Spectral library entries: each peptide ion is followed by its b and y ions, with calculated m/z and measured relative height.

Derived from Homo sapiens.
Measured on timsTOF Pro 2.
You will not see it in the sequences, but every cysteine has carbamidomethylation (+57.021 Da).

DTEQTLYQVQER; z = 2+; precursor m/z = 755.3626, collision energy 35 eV
• (304.162, 67) (y2)
• (432.220, 53) (y3)
• (474.183, 53) (b4)
• (531.289, 100) (y4)
• (575.231, 64) (b5)
• (659.347, 68) (y5)
• (688.315, 66) (b6)
• (822.410, 78) (y6)
• (851.378, 57) (b7)
• (935.495, 39) (y7)
• (979.437, 36) (b8)
• (1036.542, 43) (y8)
• (1164.601, 11) (y9)
• (1293.643, 51) (y10)

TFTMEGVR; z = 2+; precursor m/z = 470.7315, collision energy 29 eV
• (331.209, 14) (y3)
• (350.171, 7) (b3)
• (460.251, 31) (y4)
• (591.292, 52) (y5)
• (692.340, 100) (y6)
• (839.408, 13) (y7)

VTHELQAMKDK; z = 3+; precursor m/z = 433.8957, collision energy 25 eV
• (261.141, 16) (y4 2+)
• (262.140, 17) (y2)
• (338.182, 24) (b3)
• (354.687, 19) (b6 2+)
• (360.689, 31) (y6 2+)
• (390.235, 36) (y3)
• (417.231, 22) (y7 2+)
• (467.225, 19) (b4)
• (481.752, 17) (y8 2+)
• (519.774, 14) (b9 2+)
• (521.275, 28) (y4)
• (550.282, 54) (y9 2+)
• (577.287, 27) (b10 2+)
• (580.309, 10) (b5)
• (592.312, 100) (y5)
• (600.806, 65) (y10 2+)
• (708.367, 23) (b6)
• (720.371, 19) (y6)
• (779.405, 7) (b7)
• (833.455, 11) (y7)
• (962.498, 13) (y8)

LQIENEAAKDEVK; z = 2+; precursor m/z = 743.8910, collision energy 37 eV
• (242.150, 69) (b2)
• (246.181, 60) (y2)
• (355.234, 68) (b3)
• (375.224, 49) (y3)
• (484.277, 80) (b4)
• (490.251, 60) (y4)
• (598.320, 29) (b5)
• (618.346, 49) (y5)
• (689.383, 67) (y6)
• (727.362, 49) (b6)
• (760.420, 82) (y7)
• (798.399, 87) (b7)
• (869.436, 31) (b8)
• (889.463, 63) (y8)
• (997.531, 67) (b9)
• (1003.505, 67) (y9)
• (1112.558, 13) (b10)
• (1132.548, 26) (y10)
• (1241.601, 56) (b11)
• (1245.632, 100) (y11)
• (1340.669, 13) (b12)

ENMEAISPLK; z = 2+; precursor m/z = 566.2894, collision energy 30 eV
• (244.093, 22) (b2)
• (260.197, 17) (y2)
• (357.250, 25) (y3)
• (375.133, 26) (b3)
• (444.282, 55) (y4)
• (504.176, 16) (b4)
• (557.366, 35) (y5)
• (575.213, 14) (b5)
• (628.403, 100) (y6)
• (688.297, 27) (b6)
• (757.445, 90) (y7)
• (775.329, 18) (b7)
• (888.486, 42) (y8)
• (985.466, 10) (b9)
• (1002.529, 3) (y9)

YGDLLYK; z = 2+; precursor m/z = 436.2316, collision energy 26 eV
• (310.176, 49) (y2)
• (336.119, 37) (b3)
• (423.260, 59) (y3)
• (449.203, 47) (b4)
• (536.344, 30) (y4)
• (651.371, 100) (y5)
• (708.393, 99) (y6)

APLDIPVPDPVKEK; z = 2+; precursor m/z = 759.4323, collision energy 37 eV
• (276.155, 44) (y2)
• (282.181, 28) (b3)
• (397.208, 71) (b4)
• (404.250, 24) (y3)
• (510.292, 64) (b5)
• (600.372, 55) (y5)
• (607.345, 28) (b6)
• (706.413, 30) (b7)
• (715.398, 19) (y6)
• (812.451, 24) (y7)
• (911.520, 10) (y8)
• (918.493, 27) (b9)
• (1008.572, 100) (y9)
• (1114.614, 25) (b11)
• (1121.656, 21) (y10)
• (1236.683, 22) (y11)
• (1242.709, 20) (b12)
• (1446.820, 10) (y13)

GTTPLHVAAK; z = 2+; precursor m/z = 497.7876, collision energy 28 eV
• (218.150, 3) (y2)
• (289.187, 30) (y3)
• (357.177, 17) (b4)
• (388.255, 28) (y4)
• (525.314, 47) (y5)
• (607.320, 29) (b6)
• (638.398, 46) (y6)
• (706.388, 15) (b7)
• (735.451, 100) (y7)
• (777.425, 13) (b8)
• (836.499, 18) (y8)
• (848.462, 10) (b9)

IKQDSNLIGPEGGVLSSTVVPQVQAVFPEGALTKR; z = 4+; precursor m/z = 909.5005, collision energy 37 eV
• (626.830, 74) (b12 2+)
• (655.341, 51) (b13 2+)
• (704.875, 100) (b14 2+)
• (761.417, 47) (b15 2+)
• (799.431, 36) (b7)
• (804.933, 55) (b16 2+)
• (820.960, 64) (y15 2+)
• (848.449, 23) (b17 2+)
• (870.494, 50) (y16 2+)
• (871.500, 60) (y8)
• (898.973, 55) (b18 2+)
• (912.515, 74) (b8)
• (920.028, 29) (y17 2+)
• (948.507, 34) (b19 2+)
• (969.536, 31) (b9)
• (970.552, 39) (y18 2+)
• (998.042, 53) (b20 2+)
• (1014.068, 7) (y19 2+)
• (1018.568, 28) (y9)
• (1057.584, 31) (y20 2+)
• (1114.126, 18) (y21 2+)
• (1188.674, 10) (y11)
• (1195.632, 7) (b11)
• (1309.675, 7) (b13)

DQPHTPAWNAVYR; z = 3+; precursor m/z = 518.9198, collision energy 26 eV
• (338.182, 53) (y2)
• (437.251, 37) (y3)
• (478.204, 95) (b4)
• (508.288, 64) (y4)
• (524.236, 22) (b9 2+)
• (559.754, 46) (b10 2+)
• (579.252, 64) (b5)
• (622.331, 77) (y5)
• (656.333, 100) (y11 2+)
• (747.342, 16) (b7)
• (808.410, 28) (y6)
• (933.421, 52) (b8)
• (976.500, 34) (y8)
• (1214.607, 26) (y10)

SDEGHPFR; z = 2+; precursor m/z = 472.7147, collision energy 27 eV
• (203.066, 3) (b2)
• (322.187, 9) (y2)
• (332.109, 9) (b3)
• (389.130, 2) (b4)
• (419.240, 100) (y3)
• (526.189, 20) (b5)
• (556.299, 9) (y4)
• (613.320, 46) (y5)
• (623.242, 4) (b6)
• (742.363, 27) (y6)
• (770.310, 6) (b7)
• (857.390, 8) (y7)

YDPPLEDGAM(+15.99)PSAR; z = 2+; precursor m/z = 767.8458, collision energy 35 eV
• (430.241, 100) (y4)
• (586.287, 73) (b5)
• (648.313, 96) (y6)
• (705.335, 65) (y7)
• (715.330, 14) (b6)
• (820.362, 15) (y8)
• (949.404, 56) (y9)
• (1062.488, 66) (y10)
• (1105.451, 39) (b10)
• (1159.541, 89) (y11)

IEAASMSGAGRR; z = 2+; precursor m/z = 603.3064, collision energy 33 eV
• (243.134, 69) (b2)
• (314.171, 45) (b3)
• (385.208, 43) (b4)
• (472.240, 100) (b5)
• (516.300, 9) (y5)
• (603.281, 41) (b6)
• (603.332, 79) (y6)
• (734.373, 45) (y7)
• (821.405, 14) (y8)
• (875.393, 59) (b10)
• (892.442, 30) (y9)